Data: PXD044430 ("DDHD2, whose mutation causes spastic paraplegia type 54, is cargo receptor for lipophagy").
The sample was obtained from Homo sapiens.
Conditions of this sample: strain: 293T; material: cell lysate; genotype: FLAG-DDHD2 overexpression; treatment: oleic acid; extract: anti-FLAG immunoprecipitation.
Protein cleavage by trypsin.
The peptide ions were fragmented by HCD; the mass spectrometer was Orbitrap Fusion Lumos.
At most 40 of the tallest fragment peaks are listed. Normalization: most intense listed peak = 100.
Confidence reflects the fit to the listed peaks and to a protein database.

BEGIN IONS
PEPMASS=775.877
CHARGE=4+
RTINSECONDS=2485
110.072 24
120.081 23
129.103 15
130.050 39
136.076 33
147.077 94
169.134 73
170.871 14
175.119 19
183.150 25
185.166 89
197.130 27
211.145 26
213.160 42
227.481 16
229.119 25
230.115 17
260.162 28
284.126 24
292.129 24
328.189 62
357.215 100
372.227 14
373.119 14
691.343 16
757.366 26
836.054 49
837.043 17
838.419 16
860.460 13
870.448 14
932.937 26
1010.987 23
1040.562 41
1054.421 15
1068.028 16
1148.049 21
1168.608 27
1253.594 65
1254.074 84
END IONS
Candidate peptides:
#1 VLDAPVPDC[Carbamidomethyl]LGVHC[Carbamidomethyl]DFHQGLLSFYNAR	90%
Modified residues: carbamidomethylation on C9 and carbamidomethylation on C14; Theoretical neutral mass: 3099.4695 Da; Share of listed intensity explained: 54%; Protein match: Fibronectin type III and SPRY domain-containing protein 1 (FSD1, Q9BTV5); Position in protein: 413-439; Protein's organism: Homo sapiens; Measured neutral mass: 3099.479 Da
Peak labels: 110.072 is imm(H), 120.081 is imm(F), 136.076 is imm(Y), 169.134 is int. PV-28, 175.119 is y1, 185.166 is a2, 197.130 is int. PV, 213.160 is b2, 229.119 is int. LD, 284.126 is int. DAP, 328.189 is b3, 373.119 is int. PDC[Carbamidomethyl], 757.366 is y6, 836.054 is y21^3+, 870.448 is y7, 932.937 is y15^2+, 1010.987 is y17^2+, 1040.562 is y9, 1168.608 is y10, 1253.594 is y21^2+